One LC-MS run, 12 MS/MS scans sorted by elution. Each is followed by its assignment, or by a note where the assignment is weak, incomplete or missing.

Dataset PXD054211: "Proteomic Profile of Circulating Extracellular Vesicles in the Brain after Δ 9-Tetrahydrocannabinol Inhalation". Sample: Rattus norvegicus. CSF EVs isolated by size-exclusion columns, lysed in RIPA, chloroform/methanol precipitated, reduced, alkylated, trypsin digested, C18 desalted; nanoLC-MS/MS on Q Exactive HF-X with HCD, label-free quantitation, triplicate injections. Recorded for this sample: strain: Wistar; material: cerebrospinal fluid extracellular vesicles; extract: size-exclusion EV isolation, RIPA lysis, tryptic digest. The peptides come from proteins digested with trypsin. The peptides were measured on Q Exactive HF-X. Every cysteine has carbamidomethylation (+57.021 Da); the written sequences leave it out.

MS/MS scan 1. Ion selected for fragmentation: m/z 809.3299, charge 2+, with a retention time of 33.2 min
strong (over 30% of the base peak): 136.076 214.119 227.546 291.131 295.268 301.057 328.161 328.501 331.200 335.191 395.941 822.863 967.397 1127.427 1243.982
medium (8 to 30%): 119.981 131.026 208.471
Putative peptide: VNNYCVDCEETSK
Match confidence: 90%
Error: +0.4 ppm
Backbone bonds with an ion: 5 of 12
Order not fixed by the main ion series: V1-N2, V6-E10, T11-K13
Fragment assignments: 136.076: immonium Y; 214.119: b2; 328.161: b3; 335.191: y3; 967.397: y8; 1127.427: y9

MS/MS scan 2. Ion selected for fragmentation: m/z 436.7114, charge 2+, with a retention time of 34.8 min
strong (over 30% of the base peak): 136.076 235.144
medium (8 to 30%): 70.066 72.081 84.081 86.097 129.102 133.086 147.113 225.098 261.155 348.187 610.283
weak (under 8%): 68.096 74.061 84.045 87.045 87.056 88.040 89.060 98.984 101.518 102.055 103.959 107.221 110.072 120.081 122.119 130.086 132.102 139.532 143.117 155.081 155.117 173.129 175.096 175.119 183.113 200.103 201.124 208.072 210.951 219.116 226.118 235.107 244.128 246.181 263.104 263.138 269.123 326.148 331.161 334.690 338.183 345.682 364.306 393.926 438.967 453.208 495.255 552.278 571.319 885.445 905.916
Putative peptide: YVDFSNK
Match confidence: 95%
Error: +0.8 ppm
Backbone bonds with an ion: 5 of 6
Order not fixed by the main ion series: Y1-V2
Fragment assignments: 72.081: immonium V; 84.081: immonium K-NH3; 87.056: immonium N; 88.040: immonium D; 120.081: immonium F; 129.102: y1-H2O; 130.086: y1-NH3; 136.076: immonium Y; 147.113: y1; 235.107: int(FS); 235.144: a2; 244.128: y2-NH3; 261.155: y2; 263.104: int(DF); 263.138: b2; 331.161: y3-NH3; 348.187: y3; 495.255: y4; 610.283: y5

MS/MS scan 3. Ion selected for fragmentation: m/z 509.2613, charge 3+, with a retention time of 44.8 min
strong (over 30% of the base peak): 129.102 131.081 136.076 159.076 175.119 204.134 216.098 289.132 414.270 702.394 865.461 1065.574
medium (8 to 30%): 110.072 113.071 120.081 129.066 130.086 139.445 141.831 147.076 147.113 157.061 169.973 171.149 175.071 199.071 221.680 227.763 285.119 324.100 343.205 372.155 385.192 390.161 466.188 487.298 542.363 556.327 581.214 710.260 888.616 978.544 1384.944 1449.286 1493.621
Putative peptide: ASSSQSLYCKPLGK
Match confidence: 99%
Error: +0.9 ppm
Backbone bonds with an ion: 9 of 13
Species: Rattus norvegicus
Order not fixed by the main ion series: A1-S2, S3-Q5, P11-L12
Fragment assignments: 129.102: y1-H2O; 130.086: y1-NH3; 131.081: a2; 136.076: immonium Y; 147.076: int(SS-CO); 147.113: y1; 157.061: int(SS-H2O); 159.076: b2; 175.071: int(SS); 204.134: y2; 216.098: int(SQ); 289.132: int(CK); 324.100: int(YC); 390.161: int(SSSQ); 414.270: y4; 542.363: y5; 702.394: y6; 865.461: y7; 978.544: y8; 1065.574: y9

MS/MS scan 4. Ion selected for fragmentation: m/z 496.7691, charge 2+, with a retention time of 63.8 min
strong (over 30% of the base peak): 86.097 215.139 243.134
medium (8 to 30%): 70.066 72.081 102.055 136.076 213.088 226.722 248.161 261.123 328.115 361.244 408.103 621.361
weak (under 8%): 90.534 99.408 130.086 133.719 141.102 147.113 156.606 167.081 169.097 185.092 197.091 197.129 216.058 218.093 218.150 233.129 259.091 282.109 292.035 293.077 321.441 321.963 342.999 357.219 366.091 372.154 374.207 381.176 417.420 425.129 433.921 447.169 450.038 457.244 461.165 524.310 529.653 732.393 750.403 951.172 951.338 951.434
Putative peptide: LEEPYLTK
Match confidence: 99%
Error: +1.0 ppm
Backbone bonds with an ion: 6 of 7
Species: Rattus norvegicus
Order not fixed by the main ion series: L1-E2
Fragment assignments: 70.066: immonium P; 86.097: immonium L/I; 102.055: immonium E; 130.086: y1-NH3; 136.076: immonium Y; 147.113: y1; 215.139: a2; 233.129: int(PY-CO); 243.134: b2; 248.161: y2; 259.091: int(EE); 261.123: int(PY); 361.244: y3; 374.207: int(PYL); 524.310: y4; 621.361: y5; 732.393: y6-H2O; 750.403: y6

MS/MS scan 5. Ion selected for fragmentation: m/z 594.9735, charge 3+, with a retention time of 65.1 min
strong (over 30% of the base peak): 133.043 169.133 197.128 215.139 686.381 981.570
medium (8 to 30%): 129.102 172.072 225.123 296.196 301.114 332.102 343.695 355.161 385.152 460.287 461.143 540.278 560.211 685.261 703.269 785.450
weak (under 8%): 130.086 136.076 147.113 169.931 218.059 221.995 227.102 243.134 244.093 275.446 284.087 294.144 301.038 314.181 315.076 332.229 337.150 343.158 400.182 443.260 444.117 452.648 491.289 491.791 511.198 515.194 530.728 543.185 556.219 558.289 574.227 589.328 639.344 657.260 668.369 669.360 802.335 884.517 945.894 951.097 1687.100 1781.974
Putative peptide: ELCGNEVPVVPEQGKK
Match confidence: 99%
Error: +0.3 ppm
Backbone bonds with an ion: 11 of 15
Order not fixed by the main ion series: E1-L2, C3-N5, G14-K15
Fragment assignments: 129.102: y1-H2O; 130.086: y1-NH3; 133.043: immonium C(cam); 147.113: y1; 169.133: int(VP-CO); 172.072: int(GN); 197.128: int(VP); 215.139: a2; 218.059: int(CG); 225.123: b2-H2O; 227.102: int(PE); 243.134: b2; 244.093: int(NE); 296.196: int(VPV); 301.114: int(GNE); 314.181: int(QGK); 332.102: int(CGN); 332.229: y3; 337.150: int(PEQ-H2O); 343.158: int(NEV); 343.695: y6++; 355.161: int(PEQ); 385.152: b3-H2O; 400.182: int(GNEV); 443.260: y4-NH3; 460.287: y4; 461.143: int(CGNE); 491.289: y9++; 540.278: int(PEQGK); 556.219: b5-H2O; 574.227: b5; 589.328: y5; 668.369: y6-H2O; 669.360: y6-NH3; 685.261: b6-H2O; 686.381: y6; 703.269: b6; 785.450: y7; 802.335: b7; 884.517: y8; 981.570: y9

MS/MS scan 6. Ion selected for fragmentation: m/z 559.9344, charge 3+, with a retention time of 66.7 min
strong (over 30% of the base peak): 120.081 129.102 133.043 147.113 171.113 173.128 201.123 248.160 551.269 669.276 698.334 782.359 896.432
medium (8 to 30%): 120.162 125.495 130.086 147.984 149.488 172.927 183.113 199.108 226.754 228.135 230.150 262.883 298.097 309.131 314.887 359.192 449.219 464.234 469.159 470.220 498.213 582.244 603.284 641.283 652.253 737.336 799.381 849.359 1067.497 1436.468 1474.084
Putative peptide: ISLCHGNPTFSSETK
Match confidence: 99%
Error: -0.9 ppm
Backbone bonds with an ion: 9 of 14
Order not fixed by the main ion series: I1-S2, L3-H5, G6-N7, S12-E13
Fragment assignments: 120.081: immonium F; 129.102: y1-H2O; 130.086: y1-NH3; 133.043: immonium C(cam); 147.113: y1; 171.113: int(PT-CO); 173.128: a2; 183.113: b2-H2O; 199.108: int(PT); 201.123: b2; 230.150: y2-H2O; 248.160: y2; 298.097: int(CH); 309.131: int(HGN); 359.192: y3-H2O; 464.234: y4; 469.159: int(CHGN); 498.213: int(SLCH); 551.269: y5; 698.334: y6; 782.359: b7; 799.381: y7; 896.432: y8; 1067.497: y10

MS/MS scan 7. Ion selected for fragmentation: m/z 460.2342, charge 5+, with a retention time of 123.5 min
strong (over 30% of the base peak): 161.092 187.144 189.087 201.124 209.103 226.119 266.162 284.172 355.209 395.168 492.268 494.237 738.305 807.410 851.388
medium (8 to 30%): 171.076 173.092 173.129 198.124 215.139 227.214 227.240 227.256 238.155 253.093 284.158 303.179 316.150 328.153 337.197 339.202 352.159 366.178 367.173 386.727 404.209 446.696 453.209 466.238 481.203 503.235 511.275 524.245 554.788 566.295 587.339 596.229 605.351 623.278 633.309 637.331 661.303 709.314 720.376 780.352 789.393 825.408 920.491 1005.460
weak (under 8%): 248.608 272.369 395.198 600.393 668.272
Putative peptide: AADHVEDLPGALSTLSDLHAHK
Match confidence: 99%
Error: -4.4 ppm
Backbone bonds with an ion: 15 of 21
Order not fixed by the main ion series: A1-H4, P9-G10, A11-L12, H21-K22
Fragment assignments: 161.092: int(ST-CO); 171.076: int(ST-H2O); 173.129: int(LS-CO); 187.144: int(TL-CO); 189.087: int(ST); 201.124: int(LS); 209.103: int(HA); 215.139: int(TL); 226.119: int(PGA); 253.093: int(DH); 266.162: y2-H2O; 284.172: y2; 303.179: y5++; 316.150: int(LSD); 337.197: y3-H2O; 339.202: int(LPGA); 352.159: int(DHV); 355.209: y3; 366.178: int(HVE); 367.173: a4; 395.168: b4; 404.209: y7++; 453.209: int(SDLH); 466.238: a5; 481.203: int(DHVE); 492.268: y4; 494.237: b5; 503.235: b10++; 511.275: y9++; 554.788: y10++; 605.351: y5; 623.278: b6; 720.376: y6; 738.305: b7; 789.393: b16++; 807.410: y7; 851.388: b8; 920.491: y8; 1005.460: b10

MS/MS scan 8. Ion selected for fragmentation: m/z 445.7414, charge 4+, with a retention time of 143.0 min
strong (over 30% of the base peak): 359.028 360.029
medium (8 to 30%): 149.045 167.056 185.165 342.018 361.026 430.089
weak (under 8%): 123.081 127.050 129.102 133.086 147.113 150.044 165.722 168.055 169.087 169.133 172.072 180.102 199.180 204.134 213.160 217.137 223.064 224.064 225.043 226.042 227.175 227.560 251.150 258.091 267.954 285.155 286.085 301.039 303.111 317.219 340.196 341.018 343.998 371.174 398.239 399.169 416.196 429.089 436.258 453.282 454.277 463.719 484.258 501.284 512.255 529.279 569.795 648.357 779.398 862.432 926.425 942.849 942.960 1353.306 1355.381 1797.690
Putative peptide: LLGNMIVIM(ox)MGHHLGK
Match confidence: 85%
Error: +0.4 ppm
Backbone bonds with an ion: 11 of 15
Order not fixed by the main ion series: G3-N4, V7-I8, G11-H12
Fragment assignments: 129.102: y1-H2O; 147.113: y1; 199.180: a2; 204.134: y2; 227.175: b2; 317.219: y3; 398.239: b4; 454.277: y4; 463.719: y8++; 501.284: a5; 512.255: b5-NH3; 529.279: b5; 569.795: y10++; 648.357: y6; 779.398: y7; 862.432: y8-CH4SO; 926.425: y8

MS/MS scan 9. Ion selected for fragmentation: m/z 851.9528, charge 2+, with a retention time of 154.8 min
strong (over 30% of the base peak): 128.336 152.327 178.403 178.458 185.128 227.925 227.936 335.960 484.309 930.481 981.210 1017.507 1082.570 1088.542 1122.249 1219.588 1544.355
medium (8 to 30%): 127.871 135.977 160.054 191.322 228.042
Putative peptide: ALLSVMASPQSLCGLR
Match confidence: 90%
Error: +0.3 ppm
Backbone bonds with an ion: 5 of 15
Order not fixed by the main ion series: A1-L2, L3-V5, P9-R16
Fragment assignments: 185.128: b2; 484.309: b5; 930.481: y8; 1017.507: y9; 1088.542: y10; 1219.588: y11

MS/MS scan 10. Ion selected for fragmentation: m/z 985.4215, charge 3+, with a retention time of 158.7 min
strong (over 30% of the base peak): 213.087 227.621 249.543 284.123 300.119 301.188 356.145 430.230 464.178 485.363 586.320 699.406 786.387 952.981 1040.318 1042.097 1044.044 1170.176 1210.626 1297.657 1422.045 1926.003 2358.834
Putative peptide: EGECCPFCPEEYVSPDAEVIGVEGPK
Match confidence: 90%
Error: -1.0 ppm
Backbone bonds with an ion: 7 of 25
Species: Rattus norvegicus
Order not fixed by the main ion series: E1-C8, P9-V13, P15-V19, G21-V22, G24-K26
Fragment assignments: 284.123: int(PDA); 300.119: int(SPD); 301.188: y3; 356.145: int(PEE); 430.230: y4; 586.320: y6; 699.406: y7; 1040.318: b8; 1210.626: y12; 1297.657: y13

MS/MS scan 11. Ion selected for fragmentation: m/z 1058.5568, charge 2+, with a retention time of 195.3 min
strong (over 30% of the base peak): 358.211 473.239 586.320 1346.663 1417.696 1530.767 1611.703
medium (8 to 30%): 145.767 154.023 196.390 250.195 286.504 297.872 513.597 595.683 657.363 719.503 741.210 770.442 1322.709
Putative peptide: LPFLDIAPLDIGGTNQEFR
Match confidence: 90%
Error: -0.5 ppm
Backbone bonds with an ion: 4 of 18
Species: Rattus norvegicus
Order not fixed by the main ion series: L1-F3, L4-D5, P8-R19
Fragment assignments: 358.211: b3; 473.239: int(PFLD); 586.320: b5; 770.442: b7; 1346.663: y12; 1417.696: y13; 1530.767: y14

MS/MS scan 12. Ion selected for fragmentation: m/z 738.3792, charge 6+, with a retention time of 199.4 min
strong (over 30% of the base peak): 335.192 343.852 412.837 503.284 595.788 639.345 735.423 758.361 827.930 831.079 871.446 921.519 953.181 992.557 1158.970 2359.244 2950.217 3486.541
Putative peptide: FLSHCLLVTLACHHPGDFTPAM(ox)HASLDKFLASVSTVLTSK
Match confidence: 55%
Fragment assignments: 335.192: y3; 735.423: y7; 758.361: b6; 871.446: b7; 921.519: y9; 992.557: y10